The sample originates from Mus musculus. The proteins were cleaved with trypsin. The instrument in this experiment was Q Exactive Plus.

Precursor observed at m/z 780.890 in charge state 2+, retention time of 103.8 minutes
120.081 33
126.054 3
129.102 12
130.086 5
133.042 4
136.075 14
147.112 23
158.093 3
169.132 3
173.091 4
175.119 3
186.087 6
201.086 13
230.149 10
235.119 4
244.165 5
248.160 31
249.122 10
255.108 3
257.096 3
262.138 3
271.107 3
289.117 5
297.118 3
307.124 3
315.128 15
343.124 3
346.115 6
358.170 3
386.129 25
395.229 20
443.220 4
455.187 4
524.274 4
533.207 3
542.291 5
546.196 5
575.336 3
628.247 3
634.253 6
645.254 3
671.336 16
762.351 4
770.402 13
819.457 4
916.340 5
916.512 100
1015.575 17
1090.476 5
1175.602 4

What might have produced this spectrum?
AENAC[Carbamidomethyl]VPPFTVEVK (confidence 0.99)

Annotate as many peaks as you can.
{"120.08": "F immonium", "129.10": "y1-H2O+", "130.09": "y1-NH3+", "133.04": "C(cam) immonium", "147.11": "y1+", "158.09": "internal-NA-CO", "173.09": "a2+", "186.09": "internal-NA", "201.09": "b2+", "249.12": "internal-FT", "297.12": "b3-H2O+", "315.13": "b3+", "346.12": "internal-NAC[Carbamidomethyl]", "542.29": "internal-PPFTV", "546.20": "b5+", "575.34": "y5+", "645.25": "b6+", "671.34": "internal-PPFTVE", "819.46": "y7+", "916.51": "y8+", "1015.58": "y9+", "1175.60": "y10+"}

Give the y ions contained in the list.
y1, y5, y7, y8, y9 and y10.

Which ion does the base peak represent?
The peak at m/z 916.512 is assigned to y8+, which represents the last 8 residues (PPFTVEVK), charge 1+.